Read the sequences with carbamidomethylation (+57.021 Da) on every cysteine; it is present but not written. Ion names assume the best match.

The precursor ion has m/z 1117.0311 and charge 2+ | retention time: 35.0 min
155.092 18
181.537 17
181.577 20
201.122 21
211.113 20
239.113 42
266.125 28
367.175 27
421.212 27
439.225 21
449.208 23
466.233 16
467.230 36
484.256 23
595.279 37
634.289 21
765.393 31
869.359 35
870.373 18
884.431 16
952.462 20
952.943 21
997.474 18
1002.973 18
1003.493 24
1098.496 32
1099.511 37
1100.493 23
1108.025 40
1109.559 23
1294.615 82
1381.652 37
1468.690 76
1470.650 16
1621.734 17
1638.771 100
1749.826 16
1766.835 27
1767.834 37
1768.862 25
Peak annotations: y15 (1638.771), y11 (1294.615), y13 (1468.690), int(TH) (239.113), precursor-H2O 2+ (1108.025), y16 M+1 (1767.834), b5 (595.279), y12 (1381.652), b4 (467.230), y7 (869.359), y9 (1098.496), b7 (765.393), int(HQ) (266.125), y16 (1766.835), b4-H2O (449.208), a2 (201.122), b6-H2O (634.289), y17 2+ (952.462), y18 2+ (1002.973), y15-NH3 (1621.734), y16-NH3 (1749.826)
Proposed peptides:
#1 EVTHQGLSSPVTKSFNRGEC (90%)
PTMs: only the fixed ones | Elemental formula: C93H149N29O33S | Observed mass: 2232.048 Da

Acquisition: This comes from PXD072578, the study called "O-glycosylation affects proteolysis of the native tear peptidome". The specimen is from Homo sapiens. Conditions of this sample: material: tear fluid; extract: endogenous peptides (10 kDa filtrate). These peptides were analyzed without prior protease digestion. How were the spectra acquired? On Orbitrap Eclipse, using HCD.